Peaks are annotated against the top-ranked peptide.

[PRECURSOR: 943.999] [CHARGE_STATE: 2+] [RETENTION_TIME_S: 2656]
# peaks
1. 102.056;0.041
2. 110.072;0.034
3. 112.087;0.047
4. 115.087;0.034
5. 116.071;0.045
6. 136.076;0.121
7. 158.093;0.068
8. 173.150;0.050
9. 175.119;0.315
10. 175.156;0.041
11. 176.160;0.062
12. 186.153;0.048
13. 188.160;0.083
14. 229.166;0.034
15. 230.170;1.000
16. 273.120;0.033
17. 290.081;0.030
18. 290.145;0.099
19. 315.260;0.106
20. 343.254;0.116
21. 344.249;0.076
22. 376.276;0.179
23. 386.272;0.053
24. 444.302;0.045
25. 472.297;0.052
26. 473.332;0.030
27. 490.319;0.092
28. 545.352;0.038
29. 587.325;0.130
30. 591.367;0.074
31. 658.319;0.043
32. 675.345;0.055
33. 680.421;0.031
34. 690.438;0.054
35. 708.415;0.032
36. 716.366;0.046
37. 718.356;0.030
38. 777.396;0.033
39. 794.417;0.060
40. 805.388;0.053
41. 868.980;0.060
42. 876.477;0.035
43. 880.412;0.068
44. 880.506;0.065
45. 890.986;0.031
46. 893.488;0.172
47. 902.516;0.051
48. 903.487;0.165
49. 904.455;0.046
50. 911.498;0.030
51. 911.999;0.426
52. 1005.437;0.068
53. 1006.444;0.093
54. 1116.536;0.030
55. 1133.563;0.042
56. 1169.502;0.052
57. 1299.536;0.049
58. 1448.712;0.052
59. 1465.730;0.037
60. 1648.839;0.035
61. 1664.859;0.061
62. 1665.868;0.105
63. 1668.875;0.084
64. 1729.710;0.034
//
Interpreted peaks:
376.28,y1 +K(+229.16)
490.32,y2 +N
591.37,y3 +T
690.44,y4 +V
386.27,b1 +(+229.16)-R
675.35,b3 +C(+57.02)E
902.52,y6-CH4SO
658.32,b3-NH3
805.39,b4-NH3
904.46,b5-NH3
1133.56,b7-CH4SO
912.00,precursor-CH4SO++
102.06,imm. E
112.09,imm. R-NH3
230.17,cleaved tag
Putative IDs:
  (+229.16)-RC(+57.02)EFVM(+15.99)EVTNK(+229.16) | strong, 90%
Theoretical neutral mass: 1885.9796 Da
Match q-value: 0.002
Source protein: UTP--glucose-1-phosphate uridylyltransferase (Ugp2, Q91ZJ5)
Position in protein: 275-285
Taxon: Mus musculus
Residues the ladder does not order: C2-E3, F4-E7

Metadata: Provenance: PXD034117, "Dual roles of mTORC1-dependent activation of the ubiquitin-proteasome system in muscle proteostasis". The sample is from Mus musculus. Recorded for this sample: material: skeletal muscle. Cleavage enzyme: trypsin. Measured on Q Exactive HF.